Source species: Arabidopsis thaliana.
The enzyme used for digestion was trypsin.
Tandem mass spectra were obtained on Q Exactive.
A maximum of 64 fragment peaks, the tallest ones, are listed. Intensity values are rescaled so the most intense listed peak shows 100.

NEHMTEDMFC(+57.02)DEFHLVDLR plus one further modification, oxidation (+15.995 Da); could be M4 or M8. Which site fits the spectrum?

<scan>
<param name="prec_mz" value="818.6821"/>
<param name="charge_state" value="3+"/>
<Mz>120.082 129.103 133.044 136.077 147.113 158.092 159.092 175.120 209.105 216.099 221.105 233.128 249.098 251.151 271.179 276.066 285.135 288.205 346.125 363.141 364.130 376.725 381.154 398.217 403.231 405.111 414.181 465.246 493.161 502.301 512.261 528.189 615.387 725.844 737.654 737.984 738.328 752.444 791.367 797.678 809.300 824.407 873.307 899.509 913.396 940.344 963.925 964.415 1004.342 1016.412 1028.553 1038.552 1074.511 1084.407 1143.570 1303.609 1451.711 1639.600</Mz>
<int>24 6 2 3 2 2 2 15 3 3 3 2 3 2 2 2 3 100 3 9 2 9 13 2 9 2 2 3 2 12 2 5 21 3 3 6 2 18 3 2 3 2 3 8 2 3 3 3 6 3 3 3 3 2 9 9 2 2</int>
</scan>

The modified residue is M4: NEHM(+15.99)TEDMFC(+57.02)DEFHLVDLR. With the modification on M4 there is a fit to b4 at 528.189, y12 2+ at 791.367 and b7 at 873.307; with it on M8 there is not.

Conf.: very high
Peaks accounted for: 120.082 [imm. F] | 133.044 [imm. C(cam)] | 158.092 [y1-NH3] | 175.120 [y1] | 216.099 [a2] | 251.151 [HL internal] | 271.179 [y2-NH3] | 276.066 [C(+57.02)D internal] | 285.135 [FH internal] | 288.205 [y2] | 346.125 [TED internal] | 363.141 [b3-H2O] | 364.130 [b3-NH3] | 376.725 [y6 2+] | 381.154 [b3] | 398.217 [FHL internal] | 403.231 [y3] | 405.111 [C(+57.02)DE internal] | 414.181 [EFH internal] | 465.246 [HLVD internal] | 493.161 [M(+15.99)TED internal] | 502.301 [y4] | 528.189 [b4] | 615.387 [y5] | 725.844 [y11 2+] | 737.654 [y17 3+] | 737.984 [y17 3+ 13C] | 752.444 [y6] | 791.367 [y12 2+] | 873.307 [b7] | 899.509 [y7] | 913.396 [y14 2+] | 940.344 [b8-CH4SO] | 963.925 [y15 2+] | 1004.342 [b8] | 1028.553 [y8] | 1143.570 [y9] | 1303.609 [y10]